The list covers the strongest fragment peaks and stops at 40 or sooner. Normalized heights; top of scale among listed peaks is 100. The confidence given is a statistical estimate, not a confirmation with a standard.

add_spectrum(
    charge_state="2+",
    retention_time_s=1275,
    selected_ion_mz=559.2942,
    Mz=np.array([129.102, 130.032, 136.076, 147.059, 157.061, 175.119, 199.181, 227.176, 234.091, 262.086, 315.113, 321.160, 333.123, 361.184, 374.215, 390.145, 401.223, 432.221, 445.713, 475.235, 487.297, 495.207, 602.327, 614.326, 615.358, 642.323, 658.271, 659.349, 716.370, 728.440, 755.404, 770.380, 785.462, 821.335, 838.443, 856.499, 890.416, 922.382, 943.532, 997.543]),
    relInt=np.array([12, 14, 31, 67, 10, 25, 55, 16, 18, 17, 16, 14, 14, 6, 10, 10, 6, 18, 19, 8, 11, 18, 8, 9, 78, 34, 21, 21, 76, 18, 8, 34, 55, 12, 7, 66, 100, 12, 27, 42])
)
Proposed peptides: {"C(pam)SAGSQKLPR": "speculative", "C(pam)SGASQKLPR": "speculative"}
These differ by one swap of neighbours.
Observed mass: 1116.574 Da
Ion assignments for the first candidate: a1+ = 147.059, y1+ = 175.119, a2+ = 234.091, b2+ = 262.086, b3-H2O+ = 315.113, b3+ = 333.123, b4+ = 390.145, y6+ = 728.440, y7+ = 785.462, y8+ = 856.499, y9+ = 943.532

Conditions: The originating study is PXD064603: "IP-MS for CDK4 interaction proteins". In terms of species, the sample is from Homo sapiens. Conditions of this sample: strain: HEK-293T; material: cells; genotype: Flag empty vector; treatment: anti-Flag immunoprecipitation; time: 48 h after transfection; extract: Flag M2-agarose pull-down, SDS-PAGE. The protease used was trypsin. Run on Orbitrap Fusion Lumos, fragmented with HCD.